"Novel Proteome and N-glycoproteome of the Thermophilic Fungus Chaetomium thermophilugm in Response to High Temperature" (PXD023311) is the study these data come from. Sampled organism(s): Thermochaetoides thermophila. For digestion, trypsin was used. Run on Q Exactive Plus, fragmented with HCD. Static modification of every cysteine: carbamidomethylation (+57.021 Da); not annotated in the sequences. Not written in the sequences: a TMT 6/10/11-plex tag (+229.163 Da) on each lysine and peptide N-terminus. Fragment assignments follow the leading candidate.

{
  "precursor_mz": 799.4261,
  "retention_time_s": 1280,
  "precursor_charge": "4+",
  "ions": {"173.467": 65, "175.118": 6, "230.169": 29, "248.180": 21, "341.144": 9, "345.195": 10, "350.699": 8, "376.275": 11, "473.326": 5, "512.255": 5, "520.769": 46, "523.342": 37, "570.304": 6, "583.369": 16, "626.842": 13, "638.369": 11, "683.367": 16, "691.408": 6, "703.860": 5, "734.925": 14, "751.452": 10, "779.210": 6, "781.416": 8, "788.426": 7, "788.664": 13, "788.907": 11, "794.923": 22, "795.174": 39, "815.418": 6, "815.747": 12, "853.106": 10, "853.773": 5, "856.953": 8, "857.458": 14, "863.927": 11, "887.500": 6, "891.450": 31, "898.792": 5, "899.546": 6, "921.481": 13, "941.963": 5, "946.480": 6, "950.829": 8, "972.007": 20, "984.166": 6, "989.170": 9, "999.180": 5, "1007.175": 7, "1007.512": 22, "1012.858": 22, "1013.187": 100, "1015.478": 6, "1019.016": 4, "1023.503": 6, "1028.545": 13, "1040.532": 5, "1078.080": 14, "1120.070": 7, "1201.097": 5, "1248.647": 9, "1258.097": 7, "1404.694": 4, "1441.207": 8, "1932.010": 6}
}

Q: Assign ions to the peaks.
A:
376.28	y1
523.34	y2
638.37	y3
751.45	y4
583.37	y6^2
691.41	y8^2
734.93	y9^2
856.95	y11^2
921.48	y12^2
972.01	y13^2
1028.55	y14^2
1078.08	y15^2
950.83	y21^3
345.20	b1
350.70	b4^2
1040.53	b7
520.77	b7^2
570.30	b8^2
626.84	b9^2
863.93	b13^2
1015.48	b16^2
815.42	b18^3
853.11	b19^3
891.45	b20^3
683.37	b4-NH3
1023.50	b7-NH3
512.26	b7-NH3^2
941.96	b15-H2O^2
794.92	precursor-H2O^4
795.17	precursor-NH3^4
341.14	int(PQD)
230.17	tag ion
815.75	b18^3+i
857.46	y11^2+i

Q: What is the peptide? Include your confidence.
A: DAQRPQDVITEDESSEGKLDFK
Confidence: secure